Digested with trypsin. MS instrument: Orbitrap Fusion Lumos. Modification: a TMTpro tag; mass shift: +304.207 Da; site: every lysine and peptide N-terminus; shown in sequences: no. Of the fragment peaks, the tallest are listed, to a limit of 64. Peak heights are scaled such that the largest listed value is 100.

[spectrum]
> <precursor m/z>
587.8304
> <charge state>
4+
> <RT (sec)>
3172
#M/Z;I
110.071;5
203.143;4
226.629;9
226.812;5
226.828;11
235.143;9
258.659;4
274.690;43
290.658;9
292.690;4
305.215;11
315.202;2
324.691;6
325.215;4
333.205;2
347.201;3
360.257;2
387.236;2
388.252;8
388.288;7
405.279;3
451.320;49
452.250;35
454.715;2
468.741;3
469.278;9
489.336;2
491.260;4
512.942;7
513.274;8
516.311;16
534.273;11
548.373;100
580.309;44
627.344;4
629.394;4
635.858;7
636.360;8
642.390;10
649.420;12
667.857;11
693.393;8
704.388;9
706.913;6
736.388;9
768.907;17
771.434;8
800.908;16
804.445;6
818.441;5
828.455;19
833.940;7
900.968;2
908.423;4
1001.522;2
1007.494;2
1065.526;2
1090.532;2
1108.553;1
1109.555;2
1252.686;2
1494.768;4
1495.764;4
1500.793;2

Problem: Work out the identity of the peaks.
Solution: 110.071 -> imm(H) | 274.690 -> y2(2+) | 305.215 -> intact tag | 325.215 -> y3(2+) | 451.320 -> y1 | 452.250 -> b1 | 491.260 -> b9(3+) | 516.311 -> b2-CH4SO | 534.273 -> b10(3+) | 548.373 -> y2 | 580.309 -> b2 | 629.394 -> b3-CH4SO | 642.390 -> y8(2+) | 649.420 -> y3 | 667.857 -> b8(2+) | 693.393 -> b3 | 706.913 -> y9(2+) | 736.388 -> b9(2+) | 771.434 -> y10(2+) | 800.908 -> b10(2+) | 828.455 -> y11(2+) | 900.968 -> b12(2+) | 1001.522 -> b6-CH4SO | 1065.526 -> b6

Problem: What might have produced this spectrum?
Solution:
1. M[+15.9949]QLNEELRHEVTPK (prob. 90%)

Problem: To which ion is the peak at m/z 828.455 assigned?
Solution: The peak at m/z 828.455 belongs to y11(2+), i.e. the last 11 residues (NEELRHEVTPK), charge 2+.

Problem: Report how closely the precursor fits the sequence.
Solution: The calculated m/z equals 587.8277; accordingly, the error equals +4.7 ppm.

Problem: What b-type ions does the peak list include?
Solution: b1, b2, b3, b6, b8, b9, b10 and b12.